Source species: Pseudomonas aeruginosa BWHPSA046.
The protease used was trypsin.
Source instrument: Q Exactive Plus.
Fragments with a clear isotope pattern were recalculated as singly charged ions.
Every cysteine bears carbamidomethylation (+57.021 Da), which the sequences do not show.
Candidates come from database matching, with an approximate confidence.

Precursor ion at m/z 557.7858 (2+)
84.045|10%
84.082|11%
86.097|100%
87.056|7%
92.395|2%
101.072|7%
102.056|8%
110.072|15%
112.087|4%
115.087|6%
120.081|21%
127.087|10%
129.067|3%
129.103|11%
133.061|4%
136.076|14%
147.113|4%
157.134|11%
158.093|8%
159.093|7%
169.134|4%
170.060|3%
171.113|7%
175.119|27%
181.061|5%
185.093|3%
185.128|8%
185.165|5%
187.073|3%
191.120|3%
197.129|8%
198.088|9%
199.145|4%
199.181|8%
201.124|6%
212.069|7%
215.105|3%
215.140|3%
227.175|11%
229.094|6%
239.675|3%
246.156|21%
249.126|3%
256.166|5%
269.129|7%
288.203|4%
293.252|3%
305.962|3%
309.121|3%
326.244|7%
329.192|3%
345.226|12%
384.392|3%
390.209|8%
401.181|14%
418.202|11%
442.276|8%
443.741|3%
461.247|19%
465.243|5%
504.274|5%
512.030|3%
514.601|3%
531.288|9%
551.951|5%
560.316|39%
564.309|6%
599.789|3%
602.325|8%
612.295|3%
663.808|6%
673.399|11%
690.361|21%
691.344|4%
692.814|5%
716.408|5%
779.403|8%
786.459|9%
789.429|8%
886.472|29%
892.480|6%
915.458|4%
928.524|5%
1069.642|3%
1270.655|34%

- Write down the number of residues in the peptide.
  9 residues in total.

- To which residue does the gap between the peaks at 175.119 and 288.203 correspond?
  The two peaks differ by 113.084; this matches leucine or isoleucine (L/I), residue mass 113.084.

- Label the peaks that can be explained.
  175.119  y1
288.203  y2
504.274  y4
690.361  y5
789.429  y6
886.472  y7
443.741  y7(2+)
229.094  b2
158.093  y1-NH3
212.069  b2-NH3
309.121  b3-NH3
87.056  a1
84.045  E-H2O immonium
86.097  L/I immonium
102.056  E immonium
112.087  R-NH3 immonium
159.093  W immonium

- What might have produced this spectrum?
  NNPVWSELR - high, 99%

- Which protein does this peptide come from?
  Transcriptional regulator (ALP65_03342, A0A069Q313), residues 61 to 69 (shared; other genes: 3).

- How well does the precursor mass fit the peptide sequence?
  The computed m/z is 557.7856; the error is therefore +0.3 ppm.

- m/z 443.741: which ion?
  The signal at m/z 443.741 corresponds to y7(2+), namely the last 7 residues (PVWSELR), charge 2+.